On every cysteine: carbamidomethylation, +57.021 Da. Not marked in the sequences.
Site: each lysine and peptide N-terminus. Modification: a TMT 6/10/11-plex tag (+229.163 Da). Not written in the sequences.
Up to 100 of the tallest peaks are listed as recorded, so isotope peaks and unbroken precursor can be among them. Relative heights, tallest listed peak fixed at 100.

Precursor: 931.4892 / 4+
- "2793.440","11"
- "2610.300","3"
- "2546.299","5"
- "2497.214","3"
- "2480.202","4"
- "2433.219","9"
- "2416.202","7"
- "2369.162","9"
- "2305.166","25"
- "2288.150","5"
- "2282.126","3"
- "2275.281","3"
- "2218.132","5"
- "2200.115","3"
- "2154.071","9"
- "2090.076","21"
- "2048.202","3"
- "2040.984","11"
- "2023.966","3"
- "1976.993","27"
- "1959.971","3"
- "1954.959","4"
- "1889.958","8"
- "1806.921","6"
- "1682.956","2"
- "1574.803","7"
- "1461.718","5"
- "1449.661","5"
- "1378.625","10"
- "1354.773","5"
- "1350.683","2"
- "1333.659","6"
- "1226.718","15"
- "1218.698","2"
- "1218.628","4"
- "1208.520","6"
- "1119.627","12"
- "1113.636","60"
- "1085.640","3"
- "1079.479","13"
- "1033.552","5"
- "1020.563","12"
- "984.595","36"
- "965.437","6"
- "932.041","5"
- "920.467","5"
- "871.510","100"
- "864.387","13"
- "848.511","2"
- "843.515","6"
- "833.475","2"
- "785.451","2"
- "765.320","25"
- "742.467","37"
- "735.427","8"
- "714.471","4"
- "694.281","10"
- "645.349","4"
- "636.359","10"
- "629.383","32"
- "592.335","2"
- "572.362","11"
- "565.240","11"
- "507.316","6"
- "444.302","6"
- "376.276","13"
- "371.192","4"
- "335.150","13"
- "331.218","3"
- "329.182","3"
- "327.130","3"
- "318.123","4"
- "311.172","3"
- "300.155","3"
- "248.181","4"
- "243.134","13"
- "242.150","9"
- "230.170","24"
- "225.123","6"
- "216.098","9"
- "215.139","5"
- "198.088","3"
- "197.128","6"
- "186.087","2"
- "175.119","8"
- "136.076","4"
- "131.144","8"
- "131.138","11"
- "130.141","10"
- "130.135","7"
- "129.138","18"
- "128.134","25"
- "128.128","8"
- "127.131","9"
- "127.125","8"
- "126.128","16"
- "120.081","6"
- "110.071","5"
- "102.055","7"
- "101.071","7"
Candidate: TLQGLEIELQSQLSM(ox)KAGLENTVAETECR 99%
Elemental formula: C151[13C]8H270N40[15N]2O55S2 | Theoretical neutral mass: 3721.9272 Da | Precursor mass error: +0.1 ppm | Share of listed intensity explained: 82% | Backbone bonds with an ion: 25 of 28 | Protein match: Keratin, type I cytoskeletal 13 (KRT13, P13646) | Location: 327-355 | Taxon: Homo sapiens | Precursor neutral mass: 3721.928 Da
Peaks accounted for: 101.071 is imm Q, 102.055 is imm E, 126.128 is reporter ion, 127.125 is reporter ion, 127.131 is reporter ion, 128.128 is reporter ion, 128.134 is reporter ion, 129.138 is reporter ion, 130.135 is reporter ion, 130.141 is reporter ion, 131.138 is reporter ion, 131.144 is reporter ion, 175.119 is y1, 186.087 is internal QG, 198.088 is internal QS-H2O, 215.139 is internal LE-CO, 216.098 is internal QS, 225.123 is internal LE-H2O, 230.170 is whole tag, 242.150 is internal LQ, 243.134 is internal LE, 300.155 is internal GLE, 311.172 is internal LQS-H2O, 318.123 is y2-NH3, 329.182 is internal LQS, 331.218 is b1, 335.150 is y2, 371.192 is internal ELQ, 444.302 is b2, 565.240 is y4, 572.362 is b3, 592.335 is internal SM(ox)K, 629.383 is b4, 694.281 is y5, 714.471 is a5, 742.467 is b5, 765.320 is y6, 843.515 is a6, 864.387 is y7, 871.510 is b6, 965.437 is y8, 984.595 is b7, 1079.479 is y9, 1085.640 is a8, 1113.636 is b8, 1208.520 is y10, 1226.718 is b9, 1354.773 is b10, 1378.625 is y12, 1449.661 is y13, 1682.956 is b13, 1806.921 is y14, 1889.958 is y15-CH4SO, 1976.993 is y16-CH4SO, 2023.966 is y16-NH3, 2040.984 is y16, 2090.076 is y17-CH4SO, 2154.071 is y17, 2218.132 is y18-CH4SO, 2282.126 is y18, 2305.166 is y19-CH4SO, 2369.162 is y19, 2433.219 is y20-CH4SO, 2480.202 is y20-NH3, 2497.214 is y20, 2546.299 is y21-CH4SO, 2610.300 is y21

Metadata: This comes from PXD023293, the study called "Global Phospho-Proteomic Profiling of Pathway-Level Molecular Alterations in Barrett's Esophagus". The sample was sourced from Homo sapiens. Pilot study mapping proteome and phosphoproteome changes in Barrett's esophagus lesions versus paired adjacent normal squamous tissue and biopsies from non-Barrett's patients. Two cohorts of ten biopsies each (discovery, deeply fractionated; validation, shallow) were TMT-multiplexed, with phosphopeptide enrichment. Conditions of this sample: material: esophageal biopsy; multiplexed: Barrett's esophagus, paired adjacent normal and non-Barrett's control biopsies. Enzymatic digestion was performed using trypsin. Acquisition instrument: Q Exactive HF-X. Charge deconvolution was applied to those fragments whose charge was readable.